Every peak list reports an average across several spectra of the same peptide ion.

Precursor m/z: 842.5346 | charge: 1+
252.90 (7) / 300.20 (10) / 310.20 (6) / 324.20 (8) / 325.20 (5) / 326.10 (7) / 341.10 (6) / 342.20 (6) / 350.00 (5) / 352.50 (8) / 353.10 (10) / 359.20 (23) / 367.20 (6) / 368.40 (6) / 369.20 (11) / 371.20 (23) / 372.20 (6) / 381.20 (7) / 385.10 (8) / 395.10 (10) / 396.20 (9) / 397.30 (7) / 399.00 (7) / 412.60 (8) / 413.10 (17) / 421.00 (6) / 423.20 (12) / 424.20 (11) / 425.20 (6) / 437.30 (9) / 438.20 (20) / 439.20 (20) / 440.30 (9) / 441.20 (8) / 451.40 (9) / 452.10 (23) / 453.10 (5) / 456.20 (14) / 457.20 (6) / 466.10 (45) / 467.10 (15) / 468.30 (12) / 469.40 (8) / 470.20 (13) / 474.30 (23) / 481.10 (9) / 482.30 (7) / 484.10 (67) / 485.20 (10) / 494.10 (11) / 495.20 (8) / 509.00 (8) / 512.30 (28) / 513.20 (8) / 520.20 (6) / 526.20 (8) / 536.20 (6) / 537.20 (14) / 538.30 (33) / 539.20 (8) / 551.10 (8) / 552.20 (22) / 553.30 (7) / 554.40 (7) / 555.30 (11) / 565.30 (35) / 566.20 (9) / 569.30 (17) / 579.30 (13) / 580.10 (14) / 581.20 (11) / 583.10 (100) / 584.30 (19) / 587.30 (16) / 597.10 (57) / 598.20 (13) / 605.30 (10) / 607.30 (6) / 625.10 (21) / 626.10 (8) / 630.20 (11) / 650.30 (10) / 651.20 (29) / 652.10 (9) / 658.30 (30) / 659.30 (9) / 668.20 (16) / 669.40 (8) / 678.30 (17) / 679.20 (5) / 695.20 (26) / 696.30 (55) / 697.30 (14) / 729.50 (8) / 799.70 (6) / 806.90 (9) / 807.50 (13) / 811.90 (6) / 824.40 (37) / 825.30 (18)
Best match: LAALDLVK, probability 0.99
Modified residues: none
Chemical formula: C39H71N9O11
Monoisotopic mass: 841.5273 Da
Matched intensity: 32%
Cleavages seen: 6 of 7
From protein: L-cystine-binding protein TcyJ (tcyJ, P0AEM9)
Residues the ladder does not order: L1-A2
Fragment assignments: 359.20 is y3, 587.30 is y5, 658.30 is y6, 369.20 is b4, 484.10 is b5, 597.10 is b6, 696.30 is b7, 466.10 is b5-H2O, 579.30 is b6-H2O, 678.30 is b7-H2O, 456.20 is a5 or y4-H2O, 569.30 is a6 or y5-H2O, 824.40 is precursor-H2O, 467.10 is b5-H2O isotope, 485.20 is b5 isotope, 598.20 is b6 isotope, 659.30 is y6 isotope, 679.20 is b7-H2O isotope, 697.30 is b7 isotope

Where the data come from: The sample was taken from Escherichia coli. Fragmentation was carried out by CID. Fragment m/z values are accurate only to about 0.5.